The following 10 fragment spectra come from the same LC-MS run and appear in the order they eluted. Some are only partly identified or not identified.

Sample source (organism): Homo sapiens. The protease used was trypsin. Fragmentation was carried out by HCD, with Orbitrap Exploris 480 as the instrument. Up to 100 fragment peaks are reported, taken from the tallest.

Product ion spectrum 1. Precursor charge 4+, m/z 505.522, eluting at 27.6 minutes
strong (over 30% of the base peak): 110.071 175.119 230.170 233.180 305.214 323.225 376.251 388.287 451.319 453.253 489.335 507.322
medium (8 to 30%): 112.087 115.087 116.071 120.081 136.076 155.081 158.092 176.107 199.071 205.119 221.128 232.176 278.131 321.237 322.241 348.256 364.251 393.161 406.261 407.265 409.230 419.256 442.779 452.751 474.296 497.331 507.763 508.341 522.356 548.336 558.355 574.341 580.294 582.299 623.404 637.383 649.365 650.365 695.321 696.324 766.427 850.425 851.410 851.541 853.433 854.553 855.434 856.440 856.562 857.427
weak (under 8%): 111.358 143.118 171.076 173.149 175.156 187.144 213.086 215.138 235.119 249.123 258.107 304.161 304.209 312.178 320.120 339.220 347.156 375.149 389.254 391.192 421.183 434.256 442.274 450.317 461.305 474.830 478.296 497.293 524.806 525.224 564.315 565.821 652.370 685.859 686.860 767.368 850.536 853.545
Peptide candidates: {"[+304.2071]-AIC[+57.0215]ENK[+304.2071]N[+0.9840]GNPHR": "95%"}
Modifications: a TMTpro tag on the N-terminus, carbamidomethylation on C3, a TMTpro tag on K6 and deamidation on N7
Molecular formula: C72[13C]14H141N23[15N]4O26S
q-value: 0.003
Protein: Angiogenin (ANG, P03950)
Residues: 79-90
Species: Homo sapiens
Fragment matches: 110.071 imm H | 112.087 imm R-NH3 | 158.092 y1-NH3 | 175.119 y1 | 205.119 y3²⁺ | 305.214 cleaved tag | 312.178 y2 | 348.256 a1 | 376.251 b1 | 409.230 y3 | 489.335 b2 | 564.315 y7²⁺ | 580.294 y5 | 649.365 b3 | 685.859 y9²⁺ | 695.321 y6

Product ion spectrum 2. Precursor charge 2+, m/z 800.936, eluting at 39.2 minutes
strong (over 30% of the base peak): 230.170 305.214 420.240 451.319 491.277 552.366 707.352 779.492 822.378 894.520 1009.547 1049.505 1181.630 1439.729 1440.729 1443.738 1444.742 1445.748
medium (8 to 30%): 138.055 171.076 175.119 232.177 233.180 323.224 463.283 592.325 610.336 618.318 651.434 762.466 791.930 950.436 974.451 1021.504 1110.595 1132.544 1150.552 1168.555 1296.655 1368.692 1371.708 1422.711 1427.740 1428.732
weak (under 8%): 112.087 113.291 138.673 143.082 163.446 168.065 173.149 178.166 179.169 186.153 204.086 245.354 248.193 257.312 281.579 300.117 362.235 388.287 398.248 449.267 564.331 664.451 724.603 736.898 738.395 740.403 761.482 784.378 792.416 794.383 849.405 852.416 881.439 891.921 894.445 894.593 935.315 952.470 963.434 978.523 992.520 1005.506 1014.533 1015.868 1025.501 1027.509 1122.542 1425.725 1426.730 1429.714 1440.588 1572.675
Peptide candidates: {"[+304.2071]-DATN[+0.9840]DQVTK[+304.2071]": "99%"}
Modifications: a TMTpro tag on the N-terminus, deamidation on N4 and a TMTpro tag on K9
Molecular formula: C55[13C]14H115N13[15N]4O25
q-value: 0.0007
Protein: Isocitrate dehydrogenase [NADP] cytoplasmic (IDH1, O75874)
Residues: 50-58
Species: Homo sapiens
Fragment matches: 305.214 cleaved tag | 420.240 b1 | 451.319 y1 | 463.283 a2 | 491.277 b2 | 552.366 y2 | 564.331 a3 | 592.325 b3 | 651.434 y3 | 707.352 b4 | 761.482 y4-H2O | 762.466 y4-NH3 | 779.492 y4 | 791.930 precursor-H2O²⁺ | 792.416 precursor-NH3²⁺ | 794.383 a5 | 822.378 b5 | 894.520 y5 | 950.436 b6 | 992.520 y6-NH3 | 1009.547 y6 | 1021.504 a7 | 1049.505 b7 | 1110.595 y7 | 1132.544 b8-H2O | 1150.552 b8 | 1181.630 y8

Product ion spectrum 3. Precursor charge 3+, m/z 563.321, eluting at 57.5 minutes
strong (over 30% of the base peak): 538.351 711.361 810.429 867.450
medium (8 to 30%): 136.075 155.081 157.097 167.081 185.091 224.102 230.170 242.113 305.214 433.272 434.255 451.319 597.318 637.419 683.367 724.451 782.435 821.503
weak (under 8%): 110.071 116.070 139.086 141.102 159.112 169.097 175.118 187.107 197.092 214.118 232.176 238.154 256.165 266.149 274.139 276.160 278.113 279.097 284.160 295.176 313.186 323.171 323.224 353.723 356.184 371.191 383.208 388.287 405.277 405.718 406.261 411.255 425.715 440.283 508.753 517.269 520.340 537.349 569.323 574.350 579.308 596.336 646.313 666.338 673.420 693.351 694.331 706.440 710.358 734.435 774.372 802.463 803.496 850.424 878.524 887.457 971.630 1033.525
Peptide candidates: {"[+304.2071]-Q[+0.9840]YNVGPSVSK[+304.2071]": "65%", "[+304.2071]-QYN[+0.9840]VGPSVSK[+304.2071]": "30%"}
Protein: Fibronectin (FN1, P02751)
Residues: 1041-1050
Species: Homo sapiens
Fragment matches for the first candidate: 136.075 imm Y | 155.081 internal-GP | 157.097 internal-VG | 159.112 internal-SV-CO | 167.081 internal-PS-H2O | 169.097 internal-SV-H2O | 185.091 internal-PS | 187.107 internal-SV | 214.118 internal-NV | 224.102 internal-GPS-H2O | 242.113 internal-GPS | 266.149 internal-PSV-H2O | 274.139 internal-SVS | 278.113 internal-YN | 284.160 internal-PSV | 305.214 cleaved tag | 353.723 y4-H2O²⁺ | 371.191 internal-PSVS | 406.261 a1 | 411.255 y5²⁺ | 434.255 b1 | 451.319 y1 | 520.340 y2-H2O | 538.351 y2 | 569.323 a2 | 579.308 b2-H2O | 597.318 b2 | 637.419 y3 | 683.367 a3 | 693.351 b3-H2O | 694.331 b3-NH3 | 706.440 y4-H2O | 711.361 b3 | 724.451 y4 | 782.435 a4 | 803.496 y5-H2O | 810.429 b4 | 821.503 y5 | 850.424 b5-NH3 | 867.450 b5 | 878.524 y6 | 1033.525 b7-H2O

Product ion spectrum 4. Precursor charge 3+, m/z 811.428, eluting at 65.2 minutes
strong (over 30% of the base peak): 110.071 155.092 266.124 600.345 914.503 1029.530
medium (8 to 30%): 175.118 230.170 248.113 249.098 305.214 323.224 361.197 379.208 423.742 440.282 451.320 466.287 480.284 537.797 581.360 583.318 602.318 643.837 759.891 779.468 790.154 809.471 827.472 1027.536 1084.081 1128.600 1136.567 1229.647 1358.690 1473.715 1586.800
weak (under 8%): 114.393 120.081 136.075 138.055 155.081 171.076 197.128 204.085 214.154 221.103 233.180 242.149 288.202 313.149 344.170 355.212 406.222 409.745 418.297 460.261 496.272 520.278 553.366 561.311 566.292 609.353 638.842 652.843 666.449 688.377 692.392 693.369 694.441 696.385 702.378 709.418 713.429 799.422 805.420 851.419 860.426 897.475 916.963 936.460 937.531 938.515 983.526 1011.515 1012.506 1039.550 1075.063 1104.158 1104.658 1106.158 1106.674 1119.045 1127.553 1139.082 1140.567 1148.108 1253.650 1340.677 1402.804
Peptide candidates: {"[+304.2071]-HQLYIDETVN[+0.9840]SNIPTNLR": "99%"}
Modifications: a TMTpro tag on the N-terminus and deamidation on N10
Molecular formula: C100[13C]7H171N27[15N]2O35
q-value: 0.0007
Protein: Fibrinogen beta chain (FGB, P02675)
Residues: 179-196
Species: Homo sapiens
Fragment matches: 110.071 imm H | 136.075 imm Y | 175.118 y1 | 214.154 internal-QL-CO | 242.149 internal-QL | 288.202 y2 | 305.214 cleaved tag | 313.149 internal-PTN | 423.742 b4²⁺ | 480.284 b5²⁺ | 537.797 b6²⁺ | 583.318 y5-NH3 | 600.345 y5 | 602.318 b7²⁺ | 643.837 b8-H2O²⁺ | 652.843 b8²⁺ | 693.369 b9-H2O²⁺ | 702.378 b9²⁺ | 713.429 y6 | 759.891 b10²⁺ | 805.420 precursor-H2O³⁺ | 827.472 y7 | 851.419 b12-H2O²⁺ | 860.426 b12²⁺ | 897.475 y8-NH3 | 914.503 y8 | 916.963 b13²⁺ | 1011.515 y9-H2O | 1012.506 y9-NH3 | 1029.530 y9 | 1128.600 y10 | 1229.647 y11 | 1340.677 y12-H2O | 1358.690 y12 | 1473.715 y13 | 1586.800 y14

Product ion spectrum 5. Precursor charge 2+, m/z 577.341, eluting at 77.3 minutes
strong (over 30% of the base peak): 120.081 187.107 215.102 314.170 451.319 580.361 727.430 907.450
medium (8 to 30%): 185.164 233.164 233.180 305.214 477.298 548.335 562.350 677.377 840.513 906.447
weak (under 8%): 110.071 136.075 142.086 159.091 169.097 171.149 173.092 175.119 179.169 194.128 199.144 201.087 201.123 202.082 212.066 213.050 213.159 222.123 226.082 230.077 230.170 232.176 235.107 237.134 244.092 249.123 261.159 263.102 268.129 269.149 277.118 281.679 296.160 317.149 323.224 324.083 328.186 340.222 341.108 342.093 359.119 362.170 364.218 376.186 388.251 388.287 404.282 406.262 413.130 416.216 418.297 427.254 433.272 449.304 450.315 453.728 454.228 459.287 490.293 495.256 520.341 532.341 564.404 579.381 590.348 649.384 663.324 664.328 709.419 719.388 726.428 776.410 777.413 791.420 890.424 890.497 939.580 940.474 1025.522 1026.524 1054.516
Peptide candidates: {"DVVLFEK[+304.2071]": "98%"}
Modifications: a TMTpro tag on K7
Molecular formula: C48[13C]7H89N9[15N]2O15
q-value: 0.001
Fragment matches: 120.081 imm F | 171.149 internal-VV-CO | 185.164 internal-VL-CO | 187.107 a2 | 199.144 internal-VV | 213.159 internal-VL | 215.102 b2 | 233.164 internal-LF-CO | 249.123 internal-FE-CO | 261.159 internal-LF | 277.118 internal-FE | 296.160 b3-H2O | 305.214 cleaved tag | 314.170 b3 | 427.254 b4 | 451.319 y1 | 562.350 y2-H2O | 580.361 y2 | 709.419 y3-H2O | 727.430 y3 | 840.513 y4 | 939.580 y5

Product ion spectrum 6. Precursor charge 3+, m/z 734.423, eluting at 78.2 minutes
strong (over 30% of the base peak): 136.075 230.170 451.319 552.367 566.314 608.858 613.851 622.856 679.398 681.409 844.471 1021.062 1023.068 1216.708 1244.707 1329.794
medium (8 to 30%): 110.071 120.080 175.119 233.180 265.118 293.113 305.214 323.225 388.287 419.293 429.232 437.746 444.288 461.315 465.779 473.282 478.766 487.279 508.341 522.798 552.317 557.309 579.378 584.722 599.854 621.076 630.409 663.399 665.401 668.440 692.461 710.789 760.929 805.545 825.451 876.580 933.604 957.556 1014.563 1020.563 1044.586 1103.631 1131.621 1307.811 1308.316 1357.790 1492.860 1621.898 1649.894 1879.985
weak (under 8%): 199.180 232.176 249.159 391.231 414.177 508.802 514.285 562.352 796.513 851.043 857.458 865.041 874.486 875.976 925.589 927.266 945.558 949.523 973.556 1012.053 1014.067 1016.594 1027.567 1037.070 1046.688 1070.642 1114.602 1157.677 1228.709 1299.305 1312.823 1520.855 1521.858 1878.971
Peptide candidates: {"[+304.2071]-RP[+15.9949]WNVASLIYETK[+304.2071]": "40%", "[+304.2071]-RPW[+15.9949]NVASLIYETK[+304.2071]": "30%", "another sequence or form": "30%"}
Fragment matches for the first candidate: 136.075 imm Y | 265.118 internal-YE-CO | 293.113 internal-YE | 305.214 cleaved tag | 414.177 internal-P[+15.9949]WN | 429.232 b4-NH3²⁺ | 437.746 b4²⁺ | 451.319 y1 | 461.315 b1 | 478.766 b5-NH3²⁺ | 487.279 b5²⁺ | 514.285 b6-NH3²⁺ | 522.798 b6²⁺ | 552.367 y2 | 557.309 b7-H2O²⁺ | 566.314 b7²⁺ | 613.851 b8-H2O²⁺ | 622.856 b8²⁺ | 663.399 y3-H2O | 679.398 b9²⁺ | 681.409 y3 | 760.929 b10²⁺ | 825.451 b11²⁺ | 844.471 y4 | 857.458 b4-NH3 | 874.486 b4 | 875.976 b12²⁺ | 945.558 a5 | 957.556 y5 | 973.556 b5 | 1016.594 a6 | 1027.567 b6-NH3 | 1044.586 b6 | 1070.642 y6 | 1103.631 a7 | 1114.602 b7-NH3 | 1131.621 b7 | 1157.677 y7 | 1216.708 a8 | 1228.709 y8 | 1244.707 b8 | 1329.794 a9 | 1357.790 b9 | 1492.860 a10 | 1520.855 b10 | 1521.858 b10 M+1 | 1621.898 a11 | 1649.894 b11

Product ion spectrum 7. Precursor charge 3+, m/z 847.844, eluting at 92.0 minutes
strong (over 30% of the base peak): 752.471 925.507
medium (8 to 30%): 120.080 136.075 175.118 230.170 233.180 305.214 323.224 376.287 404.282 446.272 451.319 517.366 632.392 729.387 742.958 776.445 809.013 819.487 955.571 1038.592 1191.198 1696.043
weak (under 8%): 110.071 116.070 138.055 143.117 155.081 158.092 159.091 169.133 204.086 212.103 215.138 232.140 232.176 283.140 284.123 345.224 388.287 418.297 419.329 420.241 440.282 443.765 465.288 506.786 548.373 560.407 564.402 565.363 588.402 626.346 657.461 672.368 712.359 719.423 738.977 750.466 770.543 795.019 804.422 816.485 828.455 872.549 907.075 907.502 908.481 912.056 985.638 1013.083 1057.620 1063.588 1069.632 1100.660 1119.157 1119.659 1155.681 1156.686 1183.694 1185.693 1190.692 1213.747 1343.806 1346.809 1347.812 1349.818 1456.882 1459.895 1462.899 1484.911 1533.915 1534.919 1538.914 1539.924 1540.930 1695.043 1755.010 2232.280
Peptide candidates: no reliable match

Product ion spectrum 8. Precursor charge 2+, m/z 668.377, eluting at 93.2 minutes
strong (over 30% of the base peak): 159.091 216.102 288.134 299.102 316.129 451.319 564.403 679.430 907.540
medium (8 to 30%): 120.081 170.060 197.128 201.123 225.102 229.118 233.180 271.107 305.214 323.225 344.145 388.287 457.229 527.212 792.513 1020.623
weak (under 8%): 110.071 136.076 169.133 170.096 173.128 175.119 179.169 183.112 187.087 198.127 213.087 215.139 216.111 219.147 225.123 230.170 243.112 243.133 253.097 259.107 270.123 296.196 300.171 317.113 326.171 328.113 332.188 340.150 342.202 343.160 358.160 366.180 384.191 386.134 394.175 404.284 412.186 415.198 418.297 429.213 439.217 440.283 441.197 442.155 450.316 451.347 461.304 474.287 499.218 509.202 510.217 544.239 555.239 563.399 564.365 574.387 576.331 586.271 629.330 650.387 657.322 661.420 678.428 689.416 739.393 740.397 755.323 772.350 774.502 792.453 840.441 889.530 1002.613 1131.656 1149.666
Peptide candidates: {"WELDLDIK[+304.2071]": "99%"}
Modifications: a TMTpro tag on K8
Molecular formula: C56[13C]7H99N11[15N]2O18
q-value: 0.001
Protein: Vitamin K-dependent protein C (PROC, P04070)
Residues: 276-283
Species: Homo sapiens
Fragment matches: 159.091 imm W | 201.123 internal-LD-CO | 215.139 internal-EL-CO | 225.123 internal-EL-H2O | 229.118 internal-LD | 243.133 internal-EL | 288.134 a2 | 305.214 cleaved tag | 316.129 b2 | 340.150 internal-ELD-H2O | 342.202 internal-LDL | 344.145 internal-DLD | 358.160 internal-ELD | 429.213 b3 | 451.319 y1 | 457.229 internal-LDLD | 544.239 b4 | 564.403 y2 | 629.330 a5 | 657.322 b5 | 661.420 y3-H2O | 679.430 y3 | 772.350 b6 | 774.502 y4-H2O | 792.513 y4 | 889.530 y5-H2O | 907.540 y5 | 1002.613 y6-H2O | 1020.623 y6 | 1131.656 y7-H2O | 1149.666 y7

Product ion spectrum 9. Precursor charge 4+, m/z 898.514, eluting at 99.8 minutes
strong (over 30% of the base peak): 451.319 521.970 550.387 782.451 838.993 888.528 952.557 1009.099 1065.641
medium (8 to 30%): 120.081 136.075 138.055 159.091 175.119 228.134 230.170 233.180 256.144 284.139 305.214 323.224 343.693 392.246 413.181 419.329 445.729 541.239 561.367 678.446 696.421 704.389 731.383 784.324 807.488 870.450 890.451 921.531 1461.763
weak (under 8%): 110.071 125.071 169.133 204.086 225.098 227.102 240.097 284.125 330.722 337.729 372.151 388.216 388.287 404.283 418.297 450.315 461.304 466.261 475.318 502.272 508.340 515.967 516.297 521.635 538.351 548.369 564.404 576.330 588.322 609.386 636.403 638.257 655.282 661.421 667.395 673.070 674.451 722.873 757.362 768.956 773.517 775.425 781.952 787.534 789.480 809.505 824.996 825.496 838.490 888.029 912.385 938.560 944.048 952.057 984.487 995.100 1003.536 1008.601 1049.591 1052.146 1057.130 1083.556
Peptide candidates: no peptide assigned

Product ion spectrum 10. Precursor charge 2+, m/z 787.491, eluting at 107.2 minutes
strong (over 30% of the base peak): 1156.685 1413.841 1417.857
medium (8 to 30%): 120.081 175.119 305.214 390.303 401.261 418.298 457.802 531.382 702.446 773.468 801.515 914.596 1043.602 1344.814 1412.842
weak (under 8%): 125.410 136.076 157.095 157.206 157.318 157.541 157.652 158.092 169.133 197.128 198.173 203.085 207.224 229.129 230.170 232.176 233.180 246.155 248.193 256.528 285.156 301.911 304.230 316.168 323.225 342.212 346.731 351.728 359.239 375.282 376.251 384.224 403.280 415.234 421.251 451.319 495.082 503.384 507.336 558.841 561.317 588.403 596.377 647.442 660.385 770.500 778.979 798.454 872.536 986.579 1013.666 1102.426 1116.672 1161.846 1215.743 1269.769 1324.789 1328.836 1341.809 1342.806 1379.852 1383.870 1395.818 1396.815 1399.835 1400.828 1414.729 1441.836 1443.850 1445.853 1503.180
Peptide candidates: {"[+304.2071]-LLGNVLVCVLAR": "99%"}
Modifications: a TMTpro tag on the N-terminus
Molecular formula: C65[13C]7H129N17[15N]2O17S
Protein: Hemoglobin subunit delta (HBD, P02042)
Residues: 106-117
Species: Homo sapiens
Fragment matches: 158.092 y1-NH3 | 175.119 y1 | 229.129 y2-NH3 | 246.155 y2 | 285.156 internal-LGN | 305.214 cleaved tag | 316.168 internal-LVC | 342.212 y3-NH3 | 359.239 y3 | 384.224 internal-LGNV | 390.303 a1 | 415.234 internal-VLVC | 418.298 b1 | 503.384 a2 | 531.382 b2 | 561.317 y5 | 588.403 b3 | 660.385 y6 | 702.446 b4 | 773.468 y7 | 778.979 precursor-NH3²⁺ | 801.515 b5 | 872.536 y8 | 914.596 b6 | 986.579 y9 | 1013.666 b7 | 1043.602 y10 | 1116.672 b8 | 1156.685 y11 | 1215.743 b9 | 1328.836 b10